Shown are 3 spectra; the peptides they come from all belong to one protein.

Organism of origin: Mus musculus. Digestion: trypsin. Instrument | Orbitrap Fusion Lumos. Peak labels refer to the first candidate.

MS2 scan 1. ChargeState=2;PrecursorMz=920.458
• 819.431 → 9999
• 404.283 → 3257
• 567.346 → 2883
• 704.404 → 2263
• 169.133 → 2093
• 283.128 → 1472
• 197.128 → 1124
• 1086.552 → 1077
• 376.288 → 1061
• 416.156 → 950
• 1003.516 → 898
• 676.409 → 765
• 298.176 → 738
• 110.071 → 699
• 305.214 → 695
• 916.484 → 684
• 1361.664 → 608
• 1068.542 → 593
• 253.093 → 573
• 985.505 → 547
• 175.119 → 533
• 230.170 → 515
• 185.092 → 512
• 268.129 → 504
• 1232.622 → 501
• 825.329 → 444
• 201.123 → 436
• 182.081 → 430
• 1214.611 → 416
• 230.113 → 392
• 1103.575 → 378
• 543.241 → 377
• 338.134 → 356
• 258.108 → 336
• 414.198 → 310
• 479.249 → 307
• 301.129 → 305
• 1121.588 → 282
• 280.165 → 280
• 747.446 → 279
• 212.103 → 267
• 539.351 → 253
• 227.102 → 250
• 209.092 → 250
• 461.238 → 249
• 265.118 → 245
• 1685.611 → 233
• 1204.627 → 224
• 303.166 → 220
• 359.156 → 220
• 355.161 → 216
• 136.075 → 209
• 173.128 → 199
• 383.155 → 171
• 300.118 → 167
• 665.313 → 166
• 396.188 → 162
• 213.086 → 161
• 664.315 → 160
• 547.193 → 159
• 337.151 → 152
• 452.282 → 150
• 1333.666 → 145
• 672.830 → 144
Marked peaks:
mz,ion
182.081,y(1) +Y
283.128,y(2) +T
479.249,y(4) +PV
404.283,b(1) +(+304.21)-V
567.346,b(2) +Y
704.404,b(3) +H
819.431,b(4) +D
916.484,b(5) +P
1003.516,b(6) +S
1232.622,b(8) +TQ
1361.664,b(9) +E
265.118,y(2)-H2O
461.238,y(4)-H2O
985.505,b(6)-H2O
1086.552,b(7)-H2O
1214.611,b(8)-H2O
376.288,a(1)
539.351,a(2)
676.409,a(3)
1204.627,a(8)
1333.666,a(9)
169.133,internal PV-CO
173.128,internal VT-CO
185.092,internal PS
197.128,internal PV
201.123,internal VT
209.092,internal EP-H2O
212.103,internal TQ-H2O
213.086,internal DP
227.102,internal EP
230.113,internal TQ
253.093,internal HD
258.108,internal QE
280.165,internal PVT-H2O
298.176,internal PVT
300.118,internal DPS
301.129,internal YH
337.151,internal QEP-H2O
355.161,internal QEP
359.156,internal TQE
414.198,internal PSTQ
416.156,internal YHD
543.241,internal PSTQE
110.071,immonium H
136.075,immonium Y
305.214,intact tag
Proposed sequence: (+304.21)-VYHDPSTQEPVTY [99%]

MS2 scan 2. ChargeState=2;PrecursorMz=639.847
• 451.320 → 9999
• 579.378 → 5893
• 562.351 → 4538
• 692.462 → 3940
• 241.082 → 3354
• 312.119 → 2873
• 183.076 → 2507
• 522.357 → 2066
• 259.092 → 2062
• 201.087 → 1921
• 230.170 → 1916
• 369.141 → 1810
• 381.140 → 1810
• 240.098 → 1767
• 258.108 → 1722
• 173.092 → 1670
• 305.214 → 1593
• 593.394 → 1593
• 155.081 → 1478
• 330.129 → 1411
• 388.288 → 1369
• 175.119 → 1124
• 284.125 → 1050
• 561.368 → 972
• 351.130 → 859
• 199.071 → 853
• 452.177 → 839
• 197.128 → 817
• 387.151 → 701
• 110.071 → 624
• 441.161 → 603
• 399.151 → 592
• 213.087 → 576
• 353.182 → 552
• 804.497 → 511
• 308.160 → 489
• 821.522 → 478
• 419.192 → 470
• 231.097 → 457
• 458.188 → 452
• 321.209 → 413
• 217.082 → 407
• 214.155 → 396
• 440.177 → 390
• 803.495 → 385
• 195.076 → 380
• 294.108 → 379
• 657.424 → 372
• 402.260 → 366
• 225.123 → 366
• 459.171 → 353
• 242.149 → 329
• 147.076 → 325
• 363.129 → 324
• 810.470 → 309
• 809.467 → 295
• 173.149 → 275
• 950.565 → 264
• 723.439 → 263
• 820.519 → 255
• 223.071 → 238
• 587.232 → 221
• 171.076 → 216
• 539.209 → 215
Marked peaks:
mz,ion
451.320,y(1) +K(+304.21)
579.378,y(2) +Q
692.462,y(3) +L
820.519,y(4) +Q
201.087,b(2) +EA
330.129,b(3) +E
459.171,b(4) +E
587.232,b(5) +Q
561.368,y(2)-H2O
562.351,y(2)-NH3
803.495,y(4)-NH3
183.076,b(2)-H2O
312.119,b(3)-H2O
441.161,b(4)-H2O
173.092,a(2)
214.155,internal QL-CO
231.097,internal EE-CO
240.098,internal EQ-H2O
241.082,internal EE-H2O
242.149,internal QL
258.108,internal EQ
259.092,internal EE
369.141,internal EEQ-H2O
387.151,internal EEQ
458.188,internal AEEQ
305.214,intact tag
Proposed sequence: EAEEQLQK(+304.21) [99%]

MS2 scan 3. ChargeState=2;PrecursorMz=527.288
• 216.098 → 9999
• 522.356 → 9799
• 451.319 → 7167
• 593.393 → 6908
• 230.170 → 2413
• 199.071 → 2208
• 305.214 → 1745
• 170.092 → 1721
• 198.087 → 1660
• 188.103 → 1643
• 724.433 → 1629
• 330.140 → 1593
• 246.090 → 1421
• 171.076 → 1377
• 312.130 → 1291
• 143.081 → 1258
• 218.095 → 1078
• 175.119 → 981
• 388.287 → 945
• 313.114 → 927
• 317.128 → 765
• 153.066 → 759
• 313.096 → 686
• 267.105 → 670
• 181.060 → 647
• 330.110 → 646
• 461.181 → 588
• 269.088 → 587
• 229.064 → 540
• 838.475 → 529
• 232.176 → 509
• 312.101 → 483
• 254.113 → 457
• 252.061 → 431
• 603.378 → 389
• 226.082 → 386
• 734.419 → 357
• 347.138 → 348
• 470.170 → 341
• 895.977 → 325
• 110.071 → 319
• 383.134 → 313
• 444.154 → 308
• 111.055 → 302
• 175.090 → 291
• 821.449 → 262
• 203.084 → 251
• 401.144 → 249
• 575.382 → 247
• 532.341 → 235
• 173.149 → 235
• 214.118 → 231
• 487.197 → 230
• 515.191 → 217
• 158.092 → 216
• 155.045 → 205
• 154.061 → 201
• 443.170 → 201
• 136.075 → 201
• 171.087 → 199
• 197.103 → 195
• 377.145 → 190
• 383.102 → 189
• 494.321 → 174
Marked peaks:
mz,ion
451.319,y(1) +K(+304.21)
522.356,y(2) +A
593.393,y(3) +A
724.433,y(4) +M
838.475,y(5) +N
216.098,b(2) +NT
330.140,b(3) +N
461.181,b(4) +M
575.382,y(3)-H2O
821.449,y(5)-NH3
198.087,b(2)-H2O
199.071,b(2)-NH3
312.130,b(3)-H2O
313.114,b(3)-NH3
443.170,b(4)-H2O
444.154,b(4)-NH3
515.191,b(5)-NH3
188.103,a(2)
143.081,internal AA
175.090,internal MA-CO
203.084,internal MA
218.095,internal NM-CO
246.090,internal NM
317.128,internal NMA
347.138,internal TNM
305.214,intact tag
Proposed sequence: NTNMAAK(+304.21) [99%]

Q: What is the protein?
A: Plectin (Plec, Q9QXS1).